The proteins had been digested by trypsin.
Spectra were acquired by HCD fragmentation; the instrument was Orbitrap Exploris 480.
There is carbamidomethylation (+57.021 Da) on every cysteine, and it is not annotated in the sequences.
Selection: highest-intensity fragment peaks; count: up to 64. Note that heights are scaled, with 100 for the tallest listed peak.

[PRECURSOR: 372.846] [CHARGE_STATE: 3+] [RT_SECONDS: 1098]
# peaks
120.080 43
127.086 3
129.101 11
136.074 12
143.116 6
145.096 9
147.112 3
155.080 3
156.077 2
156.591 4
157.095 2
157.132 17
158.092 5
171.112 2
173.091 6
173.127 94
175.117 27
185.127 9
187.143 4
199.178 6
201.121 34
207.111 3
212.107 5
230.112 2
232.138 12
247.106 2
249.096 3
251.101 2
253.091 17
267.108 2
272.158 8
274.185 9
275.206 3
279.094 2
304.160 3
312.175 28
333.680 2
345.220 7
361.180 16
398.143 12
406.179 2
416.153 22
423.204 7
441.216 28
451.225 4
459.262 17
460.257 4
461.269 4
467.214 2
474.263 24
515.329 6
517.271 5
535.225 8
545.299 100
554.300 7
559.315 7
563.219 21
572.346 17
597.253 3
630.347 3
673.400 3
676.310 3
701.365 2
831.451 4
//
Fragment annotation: 175.12: y(1), 312.18: y(2), 156.59: y(2)^2+, 441.22: y(3), 554.30: y(4), 701.37: y(5), 253.09: b(2), 416.15: b(3), 563.22: b(4), 158.09: y(1)-NH3, 423.20: y(3)-H2O, 212.11: y(3)-H2O^2+, 398.14: b(3)-H2O, 535.23: a(4), 120.08: imm F, 136.07: imm Y
Peptide call: HDYFIEHR (prob. 0.99)
Modifications: none; Chemical formula: C51H69N15O14; Calculated monoisotopic mass: 1115.5148 Da; Backbone bonds with an ion: 6 of 7; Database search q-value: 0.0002; Measured neutral mass: 1115.516 Da; Order not shown by the fragments: H1-D2